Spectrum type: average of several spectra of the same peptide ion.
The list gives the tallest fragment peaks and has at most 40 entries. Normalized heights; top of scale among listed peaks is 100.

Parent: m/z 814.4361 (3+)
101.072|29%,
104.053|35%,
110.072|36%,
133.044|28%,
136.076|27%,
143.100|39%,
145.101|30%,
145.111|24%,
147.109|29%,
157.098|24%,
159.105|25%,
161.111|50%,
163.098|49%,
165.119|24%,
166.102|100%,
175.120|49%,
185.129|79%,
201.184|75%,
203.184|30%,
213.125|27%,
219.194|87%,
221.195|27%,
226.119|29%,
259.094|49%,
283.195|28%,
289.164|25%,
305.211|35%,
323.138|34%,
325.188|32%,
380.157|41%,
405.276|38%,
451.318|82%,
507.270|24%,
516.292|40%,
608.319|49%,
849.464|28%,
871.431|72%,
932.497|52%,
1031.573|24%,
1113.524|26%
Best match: [iTRAQ8plex]-SN[Deamidated]TPLNVLALNQPENIENR (good, 90%)
Modified residues: an iTRAQ 8-plex tag on the N-terminus and deamidation on N2; Molecular formula: C97[13C]7H173N30[15N]O36; Calculated mass: 2440.2865 Da; Cleavages seen: 8 of 18; Protein's organism: Escherichia coli
Labelled peaks: Imm-Q = 101.07, y(1) = 175.12, y(2) = 289.16, cleaved tag = 305.21, b(2) = 507.27, b(3) = 608.32, y(7) = 871.43, b(6) = 932.50, b(7) = 1031.57, y(9) = 1113.52

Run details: Species sampled: Escherichia coli. Dissociation method: HCD.